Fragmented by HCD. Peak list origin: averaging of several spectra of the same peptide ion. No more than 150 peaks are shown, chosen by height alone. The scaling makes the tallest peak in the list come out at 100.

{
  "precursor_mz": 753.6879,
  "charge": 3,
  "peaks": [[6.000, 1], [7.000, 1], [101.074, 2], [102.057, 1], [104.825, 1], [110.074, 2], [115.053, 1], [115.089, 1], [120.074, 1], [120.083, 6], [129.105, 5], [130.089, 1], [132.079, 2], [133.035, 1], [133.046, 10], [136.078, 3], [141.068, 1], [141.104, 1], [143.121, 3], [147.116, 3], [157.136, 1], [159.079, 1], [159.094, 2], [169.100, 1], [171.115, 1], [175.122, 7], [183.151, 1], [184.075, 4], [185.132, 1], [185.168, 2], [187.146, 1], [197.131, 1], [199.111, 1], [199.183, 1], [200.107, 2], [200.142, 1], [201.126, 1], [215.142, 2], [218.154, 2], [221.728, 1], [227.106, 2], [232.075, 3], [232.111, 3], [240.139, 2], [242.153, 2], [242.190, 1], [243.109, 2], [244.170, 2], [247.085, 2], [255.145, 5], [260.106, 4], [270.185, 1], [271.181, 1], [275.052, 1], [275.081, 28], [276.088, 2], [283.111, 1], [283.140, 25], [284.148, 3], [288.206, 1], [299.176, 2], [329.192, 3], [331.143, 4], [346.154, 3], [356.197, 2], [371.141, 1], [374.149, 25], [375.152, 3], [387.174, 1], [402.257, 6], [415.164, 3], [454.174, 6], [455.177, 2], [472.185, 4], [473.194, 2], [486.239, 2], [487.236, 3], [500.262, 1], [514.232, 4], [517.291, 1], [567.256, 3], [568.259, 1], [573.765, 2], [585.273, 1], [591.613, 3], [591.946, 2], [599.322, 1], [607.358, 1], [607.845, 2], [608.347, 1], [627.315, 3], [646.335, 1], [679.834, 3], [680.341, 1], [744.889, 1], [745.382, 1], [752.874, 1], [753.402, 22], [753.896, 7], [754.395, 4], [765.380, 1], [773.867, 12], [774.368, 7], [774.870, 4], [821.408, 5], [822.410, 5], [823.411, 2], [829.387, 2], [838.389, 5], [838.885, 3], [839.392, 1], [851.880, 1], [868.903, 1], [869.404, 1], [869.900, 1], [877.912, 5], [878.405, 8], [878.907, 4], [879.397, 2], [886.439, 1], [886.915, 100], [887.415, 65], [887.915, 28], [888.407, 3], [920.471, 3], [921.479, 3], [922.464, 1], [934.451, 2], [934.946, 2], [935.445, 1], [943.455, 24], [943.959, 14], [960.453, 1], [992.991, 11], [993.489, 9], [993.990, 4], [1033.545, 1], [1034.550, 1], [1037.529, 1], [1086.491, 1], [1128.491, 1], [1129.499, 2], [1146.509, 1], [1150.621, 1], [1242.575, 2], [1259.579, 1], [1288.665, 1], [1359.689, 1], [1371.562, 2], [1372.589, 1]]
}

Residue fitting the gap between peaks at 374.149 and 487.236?
Gap 113.087: leucine or isoleucine (L/I), residue mass 113.084.

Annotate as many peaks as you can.
mz,ion
175.122,y1
402.257,y3
517.291,y4
646.335,y5
960.453,y8
1146.509,y10
573.765,y10++
1259.579,y11
679.834,y12++
773.867,y14++
838.389,y15++
886.915,y16++
943.455,y17++
992.991,y18++
115.053,b1
275.081,b2
374.149,b3
487.236,b4
500.262,y4-NH3
829.387,y7-NH3
1128.491,y10-H2O
1129.499,y10-NH3
1242.575,y11-NH3
877.912,y16-H2O++
878.405,y16-NH3++
934.451,y17-H2O++
247.085,a2
346.154,a3
143.121,internal IG-CO
171.115,internal IG
199.111,internal PE-CO
227.106,internal PE
232.111,internal C[+57.0215]V-CO
260.106,internal C[+57.0215]V
270.185,internal VIG
415.164,internal PEGM
514.232,internal PEGMV
627.315,internal PEGMVI
102.057,imm E
133.046,imm C(cam)
276.088,b2 iso1
375.152,b3 iso1
680.341,y12++ iso1
774.368,y14++ iso1
774.870,y14++ iso2
838.885,y15++ iso1
839.392,y15++ iso2
878.907,y16-NH3++ iso1
879.397,y16-NH3++ iso2
887.415,y16++ iso1
887.915,y16++ iso2
888.407,y16++ iso3
934.946,y17-H2O++ iso1
935.445,y17-H2O++ iso2
943.959,y17++ iso1
993.489,y18++ iso1
993.990,y18++ iso2

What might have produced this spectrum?
* [+43.0058]-AC[+57.0215]VIPEGMVIGENAEEDARR	0.99

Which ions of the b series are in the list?
b1, b2, b3 and b4.

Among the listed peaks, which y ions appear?
y1, y3, y4, y5, y8, y10, y11, y12, y14, y15, y16, y17 and y18.

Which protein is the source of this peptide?
Glucose-1-phosphate adenylyltransferase (glgC, P0A6V1), residues 387 to 406.

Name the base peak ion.
Peak at m/z 886.915, assigned y16++: the last 16 residues (PEGMVIGENAEEDARR), charge 2+.